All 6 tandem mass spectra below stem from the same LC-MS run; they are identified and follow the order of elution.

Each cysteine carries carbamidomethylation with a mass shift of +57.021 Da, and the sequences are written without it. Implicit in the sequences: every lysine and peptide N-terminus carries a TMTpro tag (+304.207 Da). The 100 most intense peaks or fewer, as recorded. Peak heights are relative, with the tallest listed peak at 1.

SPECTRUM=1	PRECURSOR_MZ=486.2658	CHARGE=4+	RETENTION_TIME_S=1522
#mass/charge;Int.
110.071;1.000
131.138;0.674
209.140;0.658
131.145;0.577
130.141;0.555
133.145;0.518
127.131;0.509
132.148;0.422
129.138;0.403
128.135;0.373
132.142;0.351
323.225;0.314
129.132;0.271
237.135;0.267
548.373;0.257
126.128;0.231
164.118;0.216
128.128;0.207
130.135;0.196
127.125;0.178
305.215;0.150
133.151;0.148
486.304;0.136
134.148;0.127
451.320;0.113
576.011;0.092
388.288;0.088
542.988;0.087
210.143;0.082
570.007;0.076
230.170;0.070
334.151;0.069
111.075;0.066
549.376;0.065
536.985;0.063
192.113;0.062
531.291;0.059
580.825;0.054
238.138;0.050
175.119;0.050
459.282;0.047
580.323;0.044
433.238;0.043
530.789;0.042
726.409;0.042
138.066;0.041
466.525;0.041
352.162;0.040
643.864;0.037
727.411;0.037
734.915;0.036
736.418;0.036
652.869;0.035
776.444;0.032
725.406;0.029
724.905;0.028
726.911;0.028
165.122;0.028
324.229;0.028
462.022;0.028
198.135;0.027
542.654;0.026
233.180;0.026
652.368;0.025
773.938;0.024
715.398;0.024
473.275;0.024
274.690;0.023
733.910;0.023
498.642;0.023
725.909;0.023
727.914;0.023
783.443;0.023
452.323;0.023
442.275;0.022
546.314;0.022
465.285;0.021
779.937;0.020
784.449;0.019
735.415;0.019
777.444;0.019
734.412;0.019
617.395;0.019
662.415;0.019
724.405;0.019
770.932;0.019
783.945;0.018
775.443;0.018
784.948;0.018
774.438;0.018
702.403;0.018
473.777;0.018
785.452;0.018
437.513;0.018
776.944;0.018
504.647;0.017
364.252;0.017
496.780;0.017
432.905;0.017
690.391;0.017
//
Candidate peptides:
1. HVDSLSQRS[Phospho]PK (confidence 95%)
Annotation: 110.071 -> imm. H, 111.075 -> imm. H isotope, 126.128 -> reporter ion, 127.125 -> reporter ion, 127.131 -> reporter ion, 128.128 -> reporter ion, 128.135 -> reporter ion, 129.132 -> reporter ion, 129.138 -> reporter ion, 130.135 -> reporter ion, 130.141 -> reporter ion, 131.138 -> reporter ion, 131.145 -> reporter ion, 132.142 -> reporter ion, 132.148 -> reporter ion, 133.145 -> reporter ion, 133.151 -> reporter ion, 134.148 -> reporter ion, 274.690 -> y2++, 305.215 -> tag ion, 442.275 -> b1+, 451.320 -> y1+, 452.323 -> y1+ isotope, 548.373 -> y2+, 549.376 -> y2+ isotope, 617.395 -> y3-H3PO4+, 652.368 -> y9-H3PO4++, 652.869 -> y9-H3PO4++ isotope

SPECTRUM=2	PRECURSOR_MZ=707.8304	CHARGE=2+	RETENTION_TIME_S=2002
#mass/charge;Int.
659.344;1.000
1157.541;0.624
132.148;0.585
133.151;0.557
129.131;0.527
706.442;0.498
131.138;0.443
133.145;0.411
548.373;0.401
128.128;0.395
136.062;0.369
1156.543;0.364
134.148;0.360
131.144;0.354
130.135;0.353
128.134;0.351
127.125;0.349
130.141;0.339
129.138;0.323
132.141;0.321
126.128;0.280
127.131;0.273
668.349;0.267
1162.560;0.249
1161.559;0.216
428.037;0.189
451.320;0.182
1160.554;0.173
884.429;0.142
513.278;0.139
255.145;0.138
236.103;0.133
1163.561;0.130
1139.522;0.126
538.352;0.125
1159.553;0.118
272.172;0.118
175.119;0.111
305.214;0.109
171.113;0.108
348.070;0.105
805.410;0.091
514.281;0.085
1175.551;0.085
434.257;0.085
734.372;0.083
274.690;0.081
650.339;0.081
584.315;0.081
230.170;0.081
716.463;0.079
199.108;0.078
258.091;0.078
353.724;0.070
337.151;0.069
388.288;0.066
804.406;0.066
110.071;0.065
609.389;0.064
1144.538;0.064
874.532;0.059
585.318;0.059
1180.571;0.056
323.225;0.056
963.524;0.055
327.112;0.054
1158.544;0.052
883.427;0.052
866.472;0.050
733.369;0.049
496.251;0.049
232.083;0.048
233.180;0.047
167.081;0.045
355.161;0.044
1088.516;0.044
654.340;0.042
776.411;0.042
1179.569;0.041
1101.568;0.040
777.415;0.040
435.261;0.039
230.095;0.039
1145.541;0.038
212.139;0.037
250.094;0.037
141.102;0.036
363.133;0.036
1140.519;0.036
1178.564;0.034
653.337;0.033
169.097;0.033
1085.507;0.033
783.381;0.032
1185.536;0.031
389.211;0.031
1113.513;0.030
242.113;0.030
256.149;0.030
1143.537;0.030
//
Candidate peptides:
1. ETES[Phospho]APGSPR (confidence 90%)
Annotation: 126.128 -> reporter ion, 127.125 -> reporter ion, 127.131 -> reporter ion, 128.128 -> reporter ion, 128.134 -> reporter ion, 129.131 -> reporter ion, 129.138 -> reporter ion, 130.135 -> reporter ion, 130.141 -> reporter ion, 131.138 -> reporter ion, 131.144 -> reporter ion, 132.141 -> reporter ion, 132.148 -> reporter ion, 133.145 -> reporter ion, 133.151 -> reporter ion, 134.148 -> reporter ion, 175.119 -> y1+, 255.145 -> y2-NH3+, 256.149 -> y2-NH3+ isotope, 272.172 -> y2+, 305.214 -> tag ion, 434.257 -> b1+, 435.261 -> b1+ isotope, 496.251 -> y5-NH3+, 513.278 -> y5+, 514.281 -> y5+ isotope, 584.315 -> y6+, 585.318 -> y6+ isotope, 653.337 -> y7-H3PO4+, 733.369 -> b4-H3PO4+, 804.406 -> b5-H3PO4+, 883.427 -> y9-H3PO4+

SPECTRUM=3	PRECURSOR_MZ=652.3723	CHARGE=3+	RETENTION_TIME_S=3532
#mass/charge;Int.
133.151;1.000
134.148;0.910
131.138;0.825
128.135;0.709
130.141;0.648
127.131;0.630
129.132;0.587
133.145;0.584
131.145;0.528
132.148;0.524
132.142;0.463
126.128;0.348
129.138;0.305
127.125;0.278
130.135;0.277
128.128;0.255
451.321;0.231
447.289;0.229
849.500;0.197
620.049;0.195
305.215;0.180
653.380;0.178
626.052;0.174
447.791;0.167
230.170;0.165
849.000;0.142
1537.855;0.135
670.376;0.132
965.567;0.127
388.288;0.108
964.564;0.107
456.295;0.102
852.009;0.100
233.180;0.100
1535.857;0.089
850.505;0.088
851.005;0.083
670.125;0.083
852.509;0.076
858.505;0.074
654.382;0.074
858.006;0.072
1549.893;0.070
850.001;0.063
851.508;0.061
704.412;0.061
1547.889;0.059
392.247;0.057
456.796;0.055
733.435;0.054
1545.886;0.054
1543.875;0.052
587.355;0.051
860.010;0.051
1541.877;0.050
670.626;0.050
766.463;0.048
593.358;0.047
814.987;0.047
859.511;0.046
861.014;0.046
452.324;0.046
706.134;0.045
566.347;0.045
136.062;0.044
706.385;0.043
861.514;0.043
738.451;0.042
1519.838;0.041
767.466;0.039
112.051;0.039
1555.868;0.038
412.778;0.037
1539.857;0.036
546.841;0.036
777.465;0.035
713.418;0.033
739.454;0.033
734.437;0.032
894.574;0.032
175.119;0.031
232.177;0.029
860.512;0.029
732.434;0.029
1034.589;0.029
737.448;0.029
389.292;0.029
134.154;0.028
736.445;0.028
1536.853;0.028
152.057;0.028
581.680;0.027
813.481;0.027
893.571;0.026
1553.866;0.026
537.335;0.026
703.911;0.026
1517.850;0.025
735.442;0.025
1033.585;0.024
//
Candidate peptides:
1. SKS[Phospho]PTISDK (confidence 99%)
Annotation: 126.128 -> reporter ion, 127.125 -> reporter ion, 127.131 -> reporter ion, 128.128 -> reporter ion, 128.135 -> reporter ion, 129.132 -> reporter ion, 129.138 -> reporter ion, 130.135 -> reporter ion, 130.141 -> reporter ion, 131.138 -> reporter ion, 131.145 -> reporter ion, 132.142 -> reporter ion, 132.148 -> reporter ion, 133.145 -> reporter ion, 133.151 -> reporter ion, 134.148 -> reporter ion, 134.154 -> reporter ion, 305.215 -> tag ion, 392.247 -> b1+, 412.778 -> b2++, 447.289 -> b3-H3PO4++, 447.791 -> b3-H3PO4++ isotope, 451.321 -> y1+, 452.324 -> y1+ isotope, 566.347 -> y2+, 703.911 -> b8-H3PO4++, 766.463 -> y4+, 767.466 -> y4+ isotope, 849.500 -> y5-H2O+, 850.505 -> y5-H2O+ isotope, 851.508 -> y5-H2O+ 2nd isotope, 893.571 -> b3-H3PO4+, 964.564 -> y6+, 965.567 -> y6+ isotope, 1033.585 -> y7-H3PO4+, 1034.589 -> y7-H3PO4+ isotope

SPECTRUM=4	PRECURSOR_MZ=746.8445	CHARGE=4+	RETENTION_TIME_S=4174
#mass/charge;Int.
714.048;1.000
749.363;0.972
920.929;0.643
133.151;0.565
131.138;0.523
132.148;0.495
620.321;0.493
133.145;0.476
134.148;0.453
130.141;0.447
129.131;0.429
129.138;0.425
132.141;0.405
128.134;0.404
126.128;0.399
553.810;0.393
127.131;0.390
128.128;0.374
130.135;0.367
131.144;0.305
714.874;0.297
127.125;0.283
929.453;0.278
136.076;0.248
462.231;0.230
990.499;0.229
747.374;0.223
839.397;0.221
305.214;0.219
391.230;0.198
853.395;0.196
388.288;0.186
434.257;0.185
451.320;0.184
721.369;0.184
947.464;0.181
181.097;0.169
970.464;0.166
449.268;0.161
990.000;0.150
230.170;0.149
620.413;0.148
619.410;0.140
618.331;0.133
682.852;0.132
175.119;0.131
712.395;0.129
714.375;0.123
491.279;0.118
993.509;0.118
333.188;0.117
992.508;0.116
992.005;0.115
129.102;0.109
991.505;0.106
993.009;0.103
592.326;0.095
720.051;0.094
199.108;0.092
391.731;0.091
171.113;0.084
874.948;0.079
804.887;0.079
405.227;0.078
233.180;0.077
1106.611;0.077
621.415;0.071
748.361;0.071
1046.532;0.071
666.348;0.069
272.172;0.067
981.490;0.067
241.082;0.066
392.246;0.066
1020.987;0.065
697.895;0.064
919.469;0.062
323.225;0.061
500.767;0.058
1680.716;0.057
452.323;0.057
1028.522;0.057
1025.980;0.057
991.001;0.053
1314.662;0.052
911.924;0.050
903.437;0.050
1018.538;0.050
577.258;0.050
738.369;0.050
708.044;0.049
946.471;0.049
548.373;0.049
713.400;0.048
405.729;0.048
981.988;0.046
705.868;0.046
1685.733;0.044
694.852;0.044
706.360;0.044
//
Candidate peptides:
1. EGEEPTVYS[Phospho]DEEEPKDESAR (confidence 99%)
Annotation: 126.128 -> reporter ion, 127.125 -> reporter ion, 127.131 -> reporter ion, 128.128 -> reporter ion, 128.134 -> reporter ion, 129.131 -> reporter ion, 129.138 -> reporter ion, 130.135 -> reporter ion, 130.141 -> reporter ion, 131.138 -> reporter ion, 131.144 -> reporter ion, 132.141 -> reporter ion, 132.148 -> reporter ion, 133.145 -> reporter ion, 133.151 -> reporter ion, 134.148 -> reporter ion, 136.076 -> imm. Y, 171.113 -> int PT-CO, 175.119 -> y1+, 181.097 -> int PT-H2O, 199.108 -> int PT, 305.214 -> tag ion, 333.188 -> y3+, 434.257 -> b1+, 462.231 -> y4+, 491.279 -> b2+, 553.810 -> y7++, 577.258 -> y5+, 592.326 -> a3+, 618.331 -> y8++, 620.321 -> b3+, 682.852 -> y9++, 721.369 -> a4+, 738.369 -> y10-H2O++, 749.363 -> b4+, 804.887 -> y11++, 839.397 -> y12-H3PO4++, 919.469 -> a6+, 920.929 -> y13-H3PO4++, 929.453 -> b6-H2O+, 947.464 -> b6+, 970.464 -> y14-H3PO4++, 1018.538 -> a7+, 1020.987 -> y15-H3PO4++, 1028.522 -> b7-H2O+, 1046.532 -> b7+, 1106.611 -> y7+

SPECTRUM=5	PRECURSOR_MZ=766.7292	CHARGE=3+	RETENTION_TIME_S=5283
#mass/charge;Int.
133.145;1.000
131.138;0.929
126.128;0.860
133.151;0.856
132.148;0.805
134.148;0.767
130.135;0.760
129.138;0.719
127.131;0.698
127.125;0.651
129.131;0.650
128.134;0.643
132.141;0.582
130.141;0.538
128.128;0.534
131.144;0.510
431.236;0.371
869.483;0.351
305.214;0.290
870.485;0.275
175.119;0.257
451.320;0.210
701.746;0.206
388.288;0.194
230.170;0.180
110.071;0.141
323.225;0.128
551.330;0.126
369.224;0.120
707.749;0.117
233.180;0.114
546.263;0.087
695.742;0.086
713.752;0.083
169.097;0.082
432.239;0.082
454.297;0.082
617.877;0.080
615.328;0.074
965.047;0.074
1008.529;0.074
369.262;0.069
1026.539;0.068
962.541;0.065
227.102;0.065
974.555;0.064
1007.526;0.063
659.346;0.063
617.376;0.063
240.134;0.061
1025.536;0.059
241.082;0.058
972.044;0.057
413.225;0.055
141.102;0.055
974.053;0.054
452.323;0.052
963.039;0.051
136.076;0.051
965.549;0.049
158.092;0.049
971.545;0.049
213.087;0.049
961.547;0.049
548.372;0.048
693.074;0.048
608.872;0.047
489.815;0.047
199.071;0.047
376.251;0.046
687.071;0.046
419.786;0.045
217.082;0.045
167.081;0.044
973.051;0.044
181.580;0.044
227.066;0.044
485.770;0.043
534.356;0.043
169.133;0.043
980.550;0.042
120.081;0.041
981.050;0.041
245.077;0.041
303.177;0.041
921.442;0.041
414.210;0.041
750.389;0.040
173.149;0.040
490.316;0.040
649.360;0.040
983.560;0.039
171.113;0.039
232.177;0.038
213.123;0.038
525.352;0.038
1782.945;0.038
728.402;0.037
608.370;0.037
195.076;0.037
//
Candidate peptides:
1. KTS[Phospho]AVSS[Phospho]PLLDQQR (confidence 95%)
Annotation: 126.128 -> reporter ion, 127.125 -> reporter ion, 127.131 -> reporter ion, 128.128 -> reporter ion, 128.134 -> reporter ion, 129.131 -> reporter ion, 129.138 -> reporter ion, 130.135 -> reporter ion, 130.141 -> reporter ion, 131.138 -> reporter ion, 131.144 -> reporter ion, 132.141 -> reporter ion, 132.148 -> reporter ion, 133.145 -> reporter ion, 133.151 -> reporter ion, 134.148 -> reporter ion, 158.092 -> y1-NH3+, 175.119 -> y1+, 303.177 -> y2+, 305.214 -> tag ion, 369.262 -> b1++, 413.225 -> y3-H2O+, 414.210 -> y3-NH3+, 419.786 -> b2++, 431.236 -> y3+, 432.239 -> y3+ isotope, 454.297 -> b3-H3PO4++, 489.815 -> b4-H3PO4++, 490.316 -> b4-H3PO4++ isotope, 546.263 -> y4+, 659.346 -> y5+, 869.483 -> y7+, 870.485 -> y7+ isotope, 1025.536 -> y9-H3PO4+, 1026.539 -> y9-H3PO4+ isotope

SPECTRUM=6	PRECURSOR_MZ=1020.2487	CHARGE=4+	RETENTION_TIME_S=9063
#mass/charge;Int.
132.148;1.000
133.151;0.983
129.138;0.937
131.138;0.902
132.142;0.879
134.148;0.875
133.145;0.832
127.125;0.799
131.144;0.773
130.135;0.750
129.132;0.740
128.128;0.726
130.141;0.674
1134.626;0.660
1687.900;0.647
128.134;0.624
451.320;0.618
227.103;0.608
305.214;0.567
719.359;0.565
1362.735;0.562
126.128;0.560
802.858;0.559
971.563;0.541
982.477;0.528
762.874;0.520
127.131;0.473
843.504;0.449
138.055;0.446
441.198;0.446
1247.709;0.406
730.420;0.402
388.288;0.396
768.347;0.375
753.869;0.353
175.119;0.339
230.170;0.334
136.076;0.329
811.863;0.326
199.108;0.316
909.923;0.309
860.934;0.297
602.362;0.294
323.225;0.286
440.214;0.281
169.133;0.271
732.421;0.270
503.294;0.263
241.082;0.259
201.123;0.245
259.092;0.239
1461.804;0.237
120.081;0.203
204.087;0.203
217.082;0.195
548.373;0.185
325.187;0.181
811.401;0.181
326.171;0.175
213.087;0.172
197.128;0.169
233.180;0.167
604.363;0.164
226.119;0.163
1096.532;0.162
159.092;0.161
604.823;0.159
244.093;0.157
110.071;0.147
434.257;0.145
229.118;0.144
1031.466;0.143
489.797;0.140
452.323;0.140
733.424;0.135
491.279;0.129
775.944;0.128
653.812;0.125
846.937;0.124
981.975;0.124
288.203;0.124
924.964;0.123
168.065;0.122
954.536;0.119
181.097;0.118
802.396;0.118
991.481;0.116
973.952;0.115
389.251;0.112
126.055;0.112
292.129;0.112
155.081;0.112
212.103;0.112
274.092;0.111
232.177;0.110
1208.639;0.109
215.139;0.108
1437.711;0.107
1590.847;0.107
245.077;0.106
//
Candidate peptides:
1. KGS[Phospho]DDDGGDSPVQDIDTPEVDLYQLQVNTLR (confidence 99%)
Annotation: 126.128 -> reporter ion, 127.125 -> reporter ion, 127.131 -> reporter ion, 128.128 -> reporter ion, 128.134 -> reporter ion, 129.132 -> reporter ion, 129.138 -> reporter ion, 130.135 -> reporter ion, 130.141 -> reporter ion, 131.138 -> reporter ion, 131.144 -> reporter ion, 132.142 -> reporter ion, 132.148 -> reporter ion, 133.145 -> reporter ion, 133.151 -> reporter ion, 134.148 -> reporter ion, 136.076 -> imm. Y, 169.133 -> int PV-CO, 175.119 -> y1+, 181.097 -> int TP-H2O, 197.128 -> int PV, 199.108 -> int TP, 201.123 -> int DI-CO, 215.139 -> int TL, 217.082 -> int DT, 227.103 -> int PE, 229.118 -> int DI, 244.093 -> int QD, 288.203 -> y2+, 292.129 -> int YQ, 305.214 -> tag ion, 325.187 -> int PVQ, 326.171 -> int PEV, 389.251 -> y3+, 440.214 -> int PVQD, 441.198 -> int PEVD, 489.797 -> b4-H3PO4++, 503.294 -> y4+, 602.362 -> y5+, 604.823 -> b6-H3PO4++, 653.812 -> b6++, 719.359 -> b9-H3PO4++, 730.420 -> y6+, 762.874 -> b10-H3PO4++, 768.347 -> b9++, 802.858 -> b10-H2O++, 811.401 -> b11-H3PO4++, 811.863 -> b10++, 843.504 -> y7+, 860.934 -> b12-H3PO4++, 909.923 -> b12++, 924.964 -> b13-H3PO4++, 954.536 -> y8-NH3+, 971.563 -> y8+, 973.952 -> b13++, 982.477 -> b14-H3PO4++, 1031.466 -> b14++, 1096.532 -> b16-H3PO4++, 1134.626 -> y9+, 1208.639 -> b6-H3PO4+, 1247.709 -> y10+, 1362.735 -> y11+, 1437.711 -> b9-H3PO4+, 1461.804 -> y12+, 1590.847 -> y13+, 1687.900 -> y14+

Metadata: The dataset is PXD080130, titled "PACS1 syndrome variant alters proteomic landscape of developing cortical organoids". The material is from Homo sapiens. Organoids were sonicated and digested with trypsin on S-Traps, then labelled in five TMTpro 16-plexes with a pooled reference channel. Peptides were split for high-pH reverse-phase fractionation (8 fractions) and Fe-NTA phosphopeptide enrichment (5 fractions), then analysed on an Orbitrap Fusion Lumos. Sample details: material: cortical organoids. The peptides come from proteins digested with trypsin. Instrument: Orbitrap Fusion Lumos; fragmentation: HCD.